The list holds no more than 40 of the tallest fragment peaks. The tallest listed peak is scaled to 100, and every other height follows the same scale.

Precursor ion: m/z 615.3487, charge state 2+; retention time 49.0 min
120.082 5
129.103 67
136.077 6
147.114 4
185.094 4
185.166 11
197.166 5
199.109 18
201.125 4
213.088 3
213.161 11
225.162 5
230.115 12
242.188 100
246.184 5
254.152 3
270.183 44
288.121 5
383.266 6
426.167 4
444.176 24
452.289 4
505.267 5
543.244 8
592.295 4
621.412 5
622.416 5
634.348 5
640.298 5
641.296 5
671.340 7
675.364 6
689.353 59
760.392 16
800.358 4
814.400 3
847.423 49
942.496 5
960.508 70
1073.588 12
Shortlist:
* [Carbamidomethyl]-VLISAPSGSDVK	0.80
* anything else	0.20
Peaks accounted for: 129.103: a1, 147.114: y1, 185.094: PS internal, 201.125: IS internal, 242.188: a2, 246.184: y2, 270.183: b2, 383.266: b3, 444.176: PSGSD internal, 452.289: b4-H2O, 505.267: y5, 543.244: PSGSDV internal, 592.295: y6, 671.340: y7-H2O, 689.353: y7, 760.392: y8, 847.423: y9, 942.496: y10-H2O, 960.508: y10, 1073.588: y11

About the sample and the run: Digestion: trypsin. Run on Orbitrap Fusion Lumos, fragmented with HCD.